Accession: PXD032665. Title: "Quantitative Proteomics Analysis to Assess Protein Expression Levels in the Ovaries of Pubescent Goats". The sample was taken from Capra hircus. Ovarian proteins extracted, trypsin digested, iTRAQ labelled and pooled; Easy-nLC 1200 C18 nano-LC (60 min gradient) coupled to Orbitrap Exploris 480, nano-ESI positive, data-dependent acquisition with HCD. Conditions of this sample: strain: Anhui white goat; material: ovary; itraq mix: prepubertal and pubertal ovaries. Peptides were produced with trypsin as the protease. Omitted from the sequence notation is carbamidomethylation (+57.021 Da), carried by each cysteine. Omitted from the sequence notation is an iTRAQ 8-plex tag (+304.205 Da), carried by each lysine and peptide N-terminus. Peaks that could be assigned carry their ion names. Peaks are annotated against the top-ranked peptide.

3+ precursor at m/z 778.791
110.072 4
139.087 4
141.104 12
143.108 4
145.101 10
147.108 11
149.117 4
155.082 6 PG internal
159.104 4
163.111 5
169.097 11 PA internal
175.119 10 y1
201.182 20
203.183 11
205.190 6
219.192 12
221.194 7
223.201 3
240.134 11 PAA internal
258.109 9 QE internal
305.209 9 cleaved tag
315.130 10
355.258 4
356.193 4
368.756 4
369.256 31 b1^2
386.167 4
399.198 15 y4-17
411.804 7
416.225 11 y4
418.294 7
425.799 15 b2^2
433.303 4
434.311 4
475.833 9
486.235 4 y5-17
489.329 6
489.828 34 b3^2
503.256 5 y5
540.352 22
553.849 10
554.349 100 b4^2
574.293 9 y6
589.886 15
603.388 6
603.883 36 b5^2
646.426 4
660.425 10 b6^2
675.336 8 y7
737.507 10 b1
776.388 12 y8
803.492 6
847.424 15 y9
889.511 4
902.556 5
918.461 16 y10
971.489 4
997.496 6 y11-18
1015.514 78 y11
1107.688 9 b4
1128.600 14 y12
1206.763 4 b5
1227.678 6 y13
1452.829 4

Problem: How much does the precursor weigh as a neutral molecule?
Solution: 2333.351 Da = 3 × (m/z − 1.00728).

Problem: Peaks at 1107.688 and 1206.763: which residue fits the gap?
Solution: Here the gap is 99.075, a match for valine (V) with its residue mass of 99.068.

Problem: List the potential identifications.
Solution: KIQEVLPAATTASPGSR
Estimated confidence: 0.99

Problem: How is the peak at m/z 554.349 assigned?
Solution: What appears at m/z 554.349 is b4^2, namely the first 4 residues (KIQE), charge 2+.

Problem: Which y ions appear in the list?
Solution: y1, y4, y5, y6, y7, y8, y9, y10, y11, y12 and y13.

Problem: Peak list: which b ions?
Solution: b1, b2, b3, b4, b5 and b6.

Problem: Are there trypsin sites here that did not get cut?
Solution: Cleavage was missed after K1, for a total of 1.